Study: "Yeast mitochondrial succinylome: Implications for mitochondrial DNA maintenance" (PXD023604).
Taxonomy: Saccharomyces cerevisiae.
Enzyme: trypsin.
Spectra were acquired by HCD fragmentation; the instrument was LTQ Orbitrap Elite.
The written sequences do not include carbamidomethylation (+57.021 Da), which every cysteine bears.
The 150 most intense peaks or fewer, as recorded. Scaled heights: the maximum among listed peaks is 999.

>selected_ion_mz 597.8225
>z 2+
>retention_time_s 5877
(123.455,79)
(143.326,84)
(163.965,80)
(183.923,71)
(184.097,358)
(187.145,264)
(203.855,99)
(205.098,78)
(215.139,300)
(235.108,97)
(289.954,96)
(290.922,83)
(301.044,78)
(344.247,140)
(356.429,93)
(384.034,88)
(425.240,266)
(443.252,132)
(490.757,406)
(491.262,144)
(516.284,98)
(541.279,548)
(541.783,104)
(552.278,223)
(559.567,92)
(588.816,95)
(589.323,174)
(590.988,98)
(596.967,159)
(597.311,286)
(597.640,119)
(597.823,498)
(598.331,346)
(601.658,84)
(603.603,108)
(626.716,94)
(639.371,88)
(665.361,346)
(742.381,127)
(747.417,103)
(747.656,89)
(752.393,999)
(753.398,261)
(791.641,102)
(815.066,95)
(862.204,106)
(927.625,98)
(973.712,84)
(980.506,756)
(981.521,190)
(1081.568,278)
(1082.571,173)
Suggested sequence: ITK(+100.02)SLETFR (0.99)
PTMs: succinylation on K3; Precursor mass error: +1.0 ppm; Explained intensity: 57%; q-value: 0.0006; Organism: Saccharomyces cerevisiae; Observed mass: 1193.630 Da
Fragment assignments: 552.28: y4+, 665.36: y5+, 752.39: y6+, 980.51: y7+, 490.76: y7++, 541.28: y8++, 215.14: b2+, 443.25: b3+, 425.24: b3-H2O+, 187.15: a2+, 588.82: precursor-H2O++, 597.82: precursor++, 491.26: y7++ isotope, 541.78: y8++ isotope, 598.33: precursor++ isotope, 753.40: y6+ isotope